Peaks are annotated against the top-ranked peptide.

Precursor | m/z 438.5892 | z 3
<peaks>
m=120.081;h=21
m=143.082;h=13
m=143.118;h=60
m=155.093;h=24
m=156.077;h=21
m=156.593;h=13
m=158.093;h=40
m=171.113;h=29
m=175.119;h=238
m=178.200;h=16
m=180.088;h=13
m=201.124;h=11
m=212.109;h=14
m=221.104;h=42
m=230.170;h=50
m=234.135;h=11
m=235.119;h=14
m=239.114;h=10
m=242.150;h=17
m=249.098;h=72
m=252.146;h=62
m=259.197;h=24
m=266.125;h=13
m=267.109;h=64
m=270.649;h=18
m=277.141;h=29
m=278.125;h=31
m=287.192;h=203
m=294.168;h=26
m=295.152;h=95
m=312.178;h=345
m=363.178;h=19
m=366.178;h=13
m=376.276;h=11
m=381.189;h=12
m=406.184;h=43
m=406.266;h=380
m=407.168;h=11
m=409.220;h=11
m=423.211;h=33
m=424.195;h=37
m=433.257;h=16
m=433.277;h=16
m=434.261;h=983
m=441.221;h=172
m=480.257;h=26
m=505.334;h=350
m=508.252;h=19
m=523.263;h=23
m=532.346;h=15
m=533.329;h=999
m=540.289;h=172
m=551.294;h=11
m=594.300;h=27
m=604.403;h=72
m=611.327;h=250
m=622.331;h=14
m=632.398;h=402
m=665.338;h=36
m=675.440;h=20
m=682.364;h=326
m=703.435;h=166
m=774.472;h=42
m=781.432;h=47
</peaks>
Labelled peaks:
- b3, 533.329
- b2, 434.261
- b4, 632.398
- a2, 406.266
- a3, 505.334
- y2, 312.178
- y6, 682.364
- y5, 611.327
- y1, 175.119
- b1, 287.192
- y4, 540.289
- y3, 441.221
- b5, 703.435
- y2-NH3, 295.152
- a4, 604.403
- int(EH-H2O), 249.098
- int(EH), 267.109
- int(VA-CO), 143.118
- cleaved tag, 230.170
- y7, 781.432
- b6, 774.472
- y1-NH3, 158.093
- y3-NH3, 424.195
- y6-NH3, 665.338
- y3-H2O, 423.211
- int(VA), 171.113
- y5-NH3, 594.300
- y2-H2O, 294.168
- a1, 259.197
- y4-NH3, 523.263
- F immonium, 120.081
- a5, 675.440
- y4^2+, 270.649
- int(VAA), 242.150
- y3-H2O^2+, 212.109
- int(AA), 143.082
- y2^2+, 156.593
- int(VEH), 366.178
- int(EH-CO), 239.114
Putative peptide: [+229.1629]-GFVVAAVEHR (secure, 99%)
Modified residues: a TMT 6/10/11-plex tag on the N-terminus
Calculated mass: 1312.7455 Da
Matched intensity: 92%
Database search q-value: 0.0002
From protein: Platelet-activating factor acetylhydrolase 2, cytoplasmic (Pafah2, Q8VDG7)
Residues: 127-136
Organism: Mus musculus
Precursor neutral mass: 1312.746 Da

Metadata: The specimen is from Mus musculus. Sample details: run type: fraction series; material: liver; genotype: Hlcs floxed; time: 24 h fasted; tmt mix: eGFP-injected control and iCre-injected Hlcs liver knockout; fraction: 6. Proteins were subjected to digestion with trypsin. The mass spectrometer used was Orbitrap Fusion Lumos, with HCD as the fragmentation method.